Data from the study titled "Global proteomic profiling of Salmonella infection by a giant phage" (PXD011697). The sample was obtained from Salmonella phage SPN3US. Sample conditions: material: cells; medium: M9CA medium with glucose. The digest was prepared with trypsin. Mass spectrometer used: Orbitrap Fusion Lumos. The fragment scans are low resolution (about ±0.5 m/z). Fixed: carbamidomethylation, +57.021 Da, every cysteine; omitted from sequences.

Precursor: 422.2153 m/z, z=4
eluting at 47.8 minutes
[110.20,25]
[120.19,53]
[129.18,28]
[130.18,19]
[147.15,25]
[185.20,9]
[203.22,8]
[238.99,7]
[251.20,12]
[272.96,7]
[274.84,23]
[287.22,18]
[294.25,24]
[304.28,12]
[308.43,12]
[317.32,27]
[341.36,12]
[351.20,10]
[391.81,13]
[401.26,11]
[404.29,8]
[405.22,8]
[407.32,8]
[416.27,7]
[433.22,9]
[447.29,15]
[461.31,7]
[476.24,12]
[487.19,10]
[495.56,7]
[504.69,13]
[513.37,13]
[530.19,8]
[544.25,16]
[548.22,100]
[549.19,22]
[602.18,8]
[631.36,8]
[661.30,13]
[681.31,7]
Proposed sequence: FREDLNETHHLFK - 0.99
PTMs: none; Theoretical neutral mass: 1684.8322 Da; Precursor mass error: -0.0 ppm; Intensity explained: 62%; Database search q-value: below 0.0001; Neutral mass: 1684.832 Da
Peak annotations:
110.20,immonium H
120.19,immonium F
147.15,y1+
272.96,y4++
274.84,b4++
294.25,y2+
304.28,b2+
341.36,y5++
391.81,y6++
407.32,y3+
416.27,b3-NH3+
433.22,b3+
513.37,y8++
530.19,b4-H2O+
544.25,y4+
548.22,b4+
549.19,b4+ iso1
631.36,b10-H2O++
661.30,b5+
681.31,y5+